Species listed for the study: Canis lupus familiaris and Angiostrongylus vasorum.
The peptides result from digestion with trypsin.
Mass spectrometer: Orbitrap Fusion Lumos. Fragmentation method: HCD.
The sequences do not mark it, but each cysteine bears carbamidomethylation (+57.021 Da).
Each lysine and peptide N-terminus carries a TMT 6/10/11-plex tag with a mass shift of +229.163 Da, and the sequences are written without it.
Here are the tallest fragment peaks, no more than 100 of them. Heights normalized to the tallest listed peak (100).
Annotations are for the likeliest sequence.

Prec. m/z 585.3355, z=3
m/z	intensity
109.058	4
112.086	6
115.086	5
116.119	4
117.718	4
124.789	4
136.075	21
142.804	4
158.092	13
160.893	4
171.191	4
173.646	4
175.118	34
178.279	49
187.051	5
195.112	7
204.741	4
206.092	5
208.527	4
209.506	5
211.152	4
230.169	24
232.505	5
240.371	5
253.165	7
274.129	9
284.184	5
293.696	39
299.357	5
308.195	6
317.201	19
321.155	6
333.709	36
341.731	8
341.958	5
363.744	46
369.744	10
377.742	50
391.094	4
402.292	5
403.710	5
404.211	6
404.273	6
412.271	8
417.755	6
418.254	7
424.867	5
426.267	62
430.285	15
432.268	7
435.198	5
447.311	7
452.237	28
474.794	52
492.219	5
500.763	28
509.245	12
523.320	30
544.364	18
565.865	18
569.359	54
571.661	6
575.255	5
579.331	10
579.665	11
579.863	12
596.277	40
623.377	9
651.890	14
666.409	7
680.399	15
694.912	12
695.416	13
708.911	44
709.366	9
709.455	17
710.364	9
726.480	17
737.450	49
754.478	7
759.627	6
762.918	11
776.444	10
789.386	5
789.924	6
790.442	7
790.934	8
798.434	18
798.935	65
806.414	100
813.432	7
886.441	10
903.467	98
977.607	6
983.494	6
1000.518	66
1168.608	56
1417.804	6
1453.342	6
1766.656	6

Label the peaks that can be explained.
y1 +R 175.118 | y5 509.245 | y6 +S 596.277 | y7 +I 709.366 | y8 +P 806.414 | y8^2+ 403.710 | y9 +P 903.467 | y9^2+ 452.237 | y10 +P 1000.518 | y10^2+ 500.763 | y12 +PA 1168.608 | b1 +S 317.201 | b2 +L 430.285 | b3^2+ +R 293.696 | b5 +PA 754.478 | b5^2+ 377.742 | b6^2+ +P 426.267 | b7^2+ +P 474.794 | b8^2+ +P 523.320 | b9^2+ +I 579.863 | b10^2+ +S 623.377 | b11^2+ +G 651.890 | b12^2+ +G 680.399 | b13^2+ +G 708.911 | b14^2+ +Y 790.442 | y1-NH3 158.092 | y2-NH3 321.155 | y4-NH3 435.198 | y5-NH3 492.219 | y8-NH3 789.386 | y9-NH3 886.441 | y10-NH3 983.494 | b2-H2O 412.271 | b3-NH3 569.359 | b4-NH3 666.409 | b4-NH3^2+ 333.709 | b5-NH3 737.450 | b6-NH3^2+ 417.755 | a2 402.292 | a5 726.480 | parent-H2O^3+ 579.331 | int(PP) 195.112 | int(PPI) 308.195 | Imm-R-NH3 112.086 | Imm-Y 136.075 | intact tag 230.169 | parent-H2O^3+ isotope 579.665

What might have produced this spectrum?
1) SLRPAPPPISGGGYR, probability 99%

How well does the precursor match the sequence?
Referenced to the computed m/z of 585.3352, the error is +0.5 ppm.

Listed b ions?
b1, b2, b3, b5, b6, b7, b8, b9, b10, b11, b12, b13 and b14.